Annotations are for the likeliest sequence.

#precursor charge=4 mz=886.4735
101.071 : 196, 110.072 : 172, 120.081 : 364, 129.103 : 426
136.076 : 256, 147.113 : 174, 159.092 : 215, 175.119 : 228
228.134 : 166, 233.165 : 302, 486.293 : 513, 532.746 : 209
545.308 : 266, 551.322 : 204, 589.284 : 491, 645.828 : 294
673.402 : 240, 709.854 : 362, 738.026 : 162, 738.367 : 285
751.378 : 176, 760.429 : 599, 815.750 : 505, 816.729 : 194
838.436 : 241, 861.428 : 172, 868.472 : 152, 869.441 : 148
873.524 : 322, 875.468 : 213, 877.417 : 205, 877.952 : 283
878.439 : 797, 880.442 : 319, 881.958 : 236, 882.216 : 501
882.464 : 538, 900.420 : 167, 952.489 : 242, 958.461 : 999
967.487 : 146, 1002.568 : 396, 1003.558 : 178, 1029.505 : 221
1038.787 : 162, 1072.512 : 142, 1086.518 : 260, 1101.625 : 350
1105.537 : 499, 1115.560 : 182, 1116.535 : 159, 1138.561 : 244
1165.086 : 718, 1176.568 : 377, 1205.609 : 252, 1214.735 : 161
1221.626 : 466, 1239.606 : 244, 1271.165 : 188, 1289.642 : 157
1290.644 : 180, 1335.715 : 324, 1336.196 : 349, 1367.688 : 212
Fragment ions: {"175.119": "y1", "545.308": "y4", "673.402": "y5", "760.429": "y6", "873.524": "y7", "1002.568": "y8", "1101.625": "y9", "551.322": "y9++", "1214.735": "y10", "1115.560": "b19++", "1165.086": "b20++", "1221.626": "b21++", "1271.165": "b22++", "1029.505": "b9-NH3", "877.952": "b15-H2O++", "878.439": "b15-NH3++", "881.958": "precursor-H2O++++", "882.216": "precursor-NH3++++", "101.071": "imm(Q)", "120.081": "imm(F)", "882.464": "precursor-NH3++++ 13C"}
Peptide call: VLFSREEGQQQGEQRLQESVIVEISKEQIR
Posterior probability: 90%
Formula: C151H252N46O52 | Monoisotopic mass: 3541.8489 Da | Intensity explained: 39% | Bonds covered: 9 of 29 | Residues the ladder does not order: V1-S19, E27-I29

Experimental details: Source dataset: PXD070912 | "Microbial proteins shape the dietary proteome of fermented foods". Experimental condition: material: tempeh; extract: SDS lysate, S-Trap tryptic peptides. Protease used: trypsin. The peptide ions were fragmented by HCD; the mass spectrometer was Orbitrap Exploris 480.